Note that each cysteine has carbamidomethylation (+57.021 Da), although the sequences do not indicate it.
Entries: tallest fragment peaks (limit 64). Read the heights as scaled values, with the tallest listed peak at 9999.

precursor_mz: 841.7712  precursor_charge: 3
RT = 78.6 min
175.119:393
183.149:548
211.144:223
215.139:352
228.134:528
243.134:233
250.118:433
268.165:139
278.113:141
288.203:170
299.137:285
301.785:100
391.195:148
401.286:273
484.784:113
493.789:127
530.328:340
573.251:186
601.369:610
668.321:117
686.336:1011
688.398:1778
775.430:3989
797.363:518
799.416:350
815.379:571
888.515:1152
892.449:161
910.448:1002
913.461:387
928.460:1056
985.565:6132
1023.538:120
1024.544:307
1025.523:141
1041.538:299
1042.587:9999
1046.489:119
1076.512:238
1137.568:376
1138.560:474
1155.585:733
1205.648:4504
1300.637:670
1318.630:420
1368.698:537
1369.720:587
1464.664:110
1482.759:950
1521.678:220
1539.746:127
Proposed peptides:
1) EIKEGEEILNYYGPLSSAELLR [99%]
Modifications: none; Formula: C113H179N27O38; Calculated monoisotopic mass: 2522.2904 Da; Backbone bonds with an ion: 17 of 21; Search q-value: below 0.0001; From protein: SET domain-containing protein (SMACR_05080, A0A8S8ZRL8); Protein positions: 296-317; Organism: Sordaria macrospora; Measured neutral mass: 2522.292 Da; Order taken from the database: E1-I2, K3-E6
Peak labels:
175.119:393 <y1>
183.149:548 <internal PL-28>
211.144:223 <internal PL>
215.139:352 <a2>
228.134:528 <internal LN>
243.134:233 <b2>
250.118:433 <internal NY-28>
268.165:139 <internal GPL>
278.113:141 <internal NY>
288.203:170 <y2>
299.137:285 <none>
301.785:100 <none>
391.195:148 <internal LNY>
401.286:273 <y3>
484.784:113 <none>
493.789:127 <none>
530.328:340 <y4>
573.251:186 <none>
601.369:610 <y5>
668.321:117 <b6-18>
686.336:1011 <b6>
688.398:1778 <y6>
775.430:3989 <y7>
797.363:518 <b7-18>
799.416:350 <none>
815.379:571 <b7>
888.515:1152 <y8>
892.449:161 <none>
910.448:1002 <b8-18>
913.461:387 <none>
928.460:1056 <b8>
985.565:6132 <y9>
1023.538:120 <b9-18>
1024.544:307 <none>
1025.523:141 <none>
1041.538:299 <b9>
1042.587:9999 <y10>
1046.489:119 <none>
1076.512:238 <none>
1137.568:376 <b10-18>
1138.560:474 <b10-17>
1155.585:733 <b10>
1205.648:4504 <y11>
1300.637:670 <b11-18>
1318.630:420 <none>
1368.698:537 <y12>
1369.720:587 <none>
1464.664:110 <none>
1482.759:950 <y13>
1521.678:220 <none>
1539.746:127 <none>

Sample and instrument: The sample was obtained from Sordaria macrospora. Sample details: strain: R19027 (wild type); genotype: wild type; genome: PRJNA391581; material: mycelium; time: 7 days; medium: BMM liquid medium; method: trypsin digestion, pH 8. Peptides were generated by digestion with trypsin.